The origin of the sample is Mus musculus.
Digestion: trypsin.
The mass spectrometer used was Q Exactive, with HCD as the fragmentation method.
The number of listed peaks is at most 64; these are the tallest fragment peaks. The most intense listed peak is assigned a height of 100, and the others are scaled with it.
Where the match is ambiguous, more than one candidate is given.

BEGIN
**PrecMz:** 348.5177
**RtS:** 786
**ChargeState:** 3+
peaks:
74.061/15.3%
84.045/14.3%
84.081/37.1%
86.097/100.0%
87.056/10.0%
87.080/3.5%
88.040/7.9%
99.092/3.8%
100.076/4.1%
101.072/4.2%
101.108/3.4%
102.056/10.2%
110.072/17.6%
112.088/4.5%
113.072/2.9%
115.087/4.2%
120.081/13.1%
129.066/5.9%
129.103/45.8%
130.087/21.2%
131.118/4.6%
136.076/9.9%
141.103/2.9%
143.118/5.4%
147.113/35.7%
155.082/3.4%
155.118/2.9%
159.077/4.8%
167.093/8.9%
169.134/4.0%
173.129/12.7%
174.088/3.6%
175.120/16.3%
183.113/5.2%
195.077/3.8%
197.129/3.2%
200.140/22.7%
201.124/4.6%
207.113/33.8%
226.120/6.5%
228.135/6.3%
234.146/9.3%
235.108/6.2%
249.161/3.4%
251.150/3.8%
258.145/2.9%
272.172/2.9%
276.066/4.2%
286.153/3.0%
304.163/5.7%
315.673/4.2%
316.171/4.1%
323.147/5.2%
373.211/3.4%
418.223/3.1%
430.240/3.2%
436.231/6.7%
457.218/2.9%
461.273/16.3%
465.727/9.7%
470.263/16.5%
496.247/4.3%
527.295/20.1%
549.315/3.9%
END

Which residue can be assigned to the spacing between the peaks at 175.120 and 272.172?
The gap equals 97.052 and corresponds to proline (P), which has a residue mass of 97.053.

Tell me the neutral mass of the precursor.
The value is 1042.531 Da, the product of (m/z − 1.00728) and 3.

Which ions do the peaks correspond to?
- y1, 175.12
- y2, 272.17
- y4, 430.24
- y5, 527.30
- y8++, 465.73
- y4-NH3++, 207.11
- y8-NH3++, 457.22
- immonium K-NH3, 84.08
- immonium L/I, 86.10
- immonium D, 88.04
- immonium K, 101.11
- immonium R-NH3, 112.09

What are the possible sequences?
LC(cam)DKPASPR - 98%

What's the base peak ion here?
m/z 86.097 is identified as immonium L/I, representing the immonium ion of leucine or isoleucine.

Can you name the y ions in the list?
y1, y2, y4, y5 and y8.